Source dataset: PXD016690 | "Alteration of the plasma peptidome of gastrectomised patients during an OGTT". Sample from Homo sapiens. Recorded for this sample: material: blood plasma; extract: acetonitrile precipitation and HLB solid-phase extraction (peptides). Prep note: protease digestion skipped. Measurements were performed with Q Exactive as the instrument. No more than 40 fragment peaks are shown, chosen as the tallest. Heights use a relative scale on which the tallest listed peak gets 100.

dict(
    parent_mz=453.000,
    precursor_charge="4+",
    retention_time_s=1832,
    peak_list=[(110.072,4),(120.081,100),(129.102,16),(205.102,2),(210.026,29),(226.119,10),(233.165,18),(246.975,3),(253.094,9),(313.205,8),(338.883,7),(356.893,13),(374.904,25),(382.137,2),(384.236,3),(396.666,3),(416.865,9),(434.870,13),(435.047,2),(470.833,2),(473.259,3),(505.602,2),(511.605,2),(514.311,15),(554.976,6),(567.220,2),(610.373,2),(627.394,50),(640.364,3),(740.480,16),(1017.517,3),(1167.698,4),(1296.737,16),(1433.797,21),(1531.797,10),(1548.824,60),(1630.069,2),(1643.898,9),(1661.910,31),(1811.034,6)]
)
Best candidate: FLDHENANKILNRPK
Match probability: 0.99
Lower-ranked matches: n/a
Molecular formula: C80H129N25O23
Calculated mass: 1807.9693 Da
Intensity explained: 72%
From protein: Coagulation factor IX (F9, P00740)
Residues: 31-45
Measured neutral mass: 1807.971 Da
Order not shown by the fragments: N6-K9, N12-K15
Assignments:
514.311 → y4
627.394 → y5
740.480 → y6
1167.698 → y10
1296.737 → y11
1433.797 → y12
1548.824 → y13
1661.910 → y14
129.102 → y1-H2O
610.373 → y5-NH3
640.364 → y11-NH3++
1531.797 → y13-NH3
1643.898 → y14-H2O
233.165 → a2
253.094 → int. DH
382.137 → int. DHE
384.236 → int. LNR
110.072 → imm(H)
120.081 → imm(F)